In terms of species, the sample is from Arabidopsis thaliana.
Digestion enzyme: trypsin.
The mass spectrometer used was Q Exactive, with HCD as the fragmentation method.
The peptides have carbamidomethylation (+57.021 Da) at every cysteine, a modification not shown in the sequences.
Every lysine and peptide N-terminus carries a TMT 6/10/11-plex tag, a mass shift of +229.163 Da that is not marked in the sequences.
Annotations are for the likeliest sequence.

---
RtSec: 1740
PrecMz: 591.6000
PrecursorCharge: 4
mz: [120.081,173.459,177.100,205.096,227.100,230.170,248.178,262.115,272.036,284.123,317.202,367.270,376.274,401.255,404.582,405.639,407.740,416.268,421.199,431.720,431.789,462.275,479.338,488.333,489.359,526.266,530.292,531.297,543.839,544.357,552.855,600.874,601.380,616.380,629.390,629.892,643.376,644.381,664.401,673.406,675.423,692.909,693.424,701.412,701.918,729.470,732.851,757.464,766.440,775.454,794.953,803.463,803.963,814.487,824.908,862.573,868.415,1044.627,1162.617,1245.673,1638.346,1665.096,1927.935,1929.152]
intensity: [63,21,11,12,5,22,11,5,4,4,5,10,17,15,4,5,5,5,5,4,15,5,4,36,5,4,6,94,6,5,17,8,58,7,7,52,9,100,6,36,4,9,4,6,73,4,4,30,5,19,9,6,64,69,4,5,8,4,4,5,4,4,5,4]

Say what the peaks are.
376.274 (y1) | 367.270 (y2^2) | 862.573 (y3) | 431.789 (y3^2) | 488.333 (y4^2) | 552.855 (y5^2) | 601.380 (y6^2) | 401.255 (y6^3) | 629.892 (y7^2) | 673.406 (y8^2) | 701.918 (y9^2) | 775.454 (y10^2) | 803.963 (y11^2) | 317.202 (b1) | 416.268 (b2) | 531.297 (b3) | 644.381 (b4) | 757.464 (b5) | 814.487 (b6) | 664.401 (y8-H2O^2) | 692.909 (y9-H2O^2) | 766.440 (y10-H2O^2) | 794.953 (y11-H2O^2) | 729.470 (a5) | 177.100 (internal-GF-CO) | 205.096 (internal-GF) | 227.100 (internal-PE) | 284.123 (internal-GPE) | 120.081 (immonium F) | 230.170 (whole tag)

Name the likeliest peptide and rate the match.
1. SVDIIGFGSGPELEKK (0.99)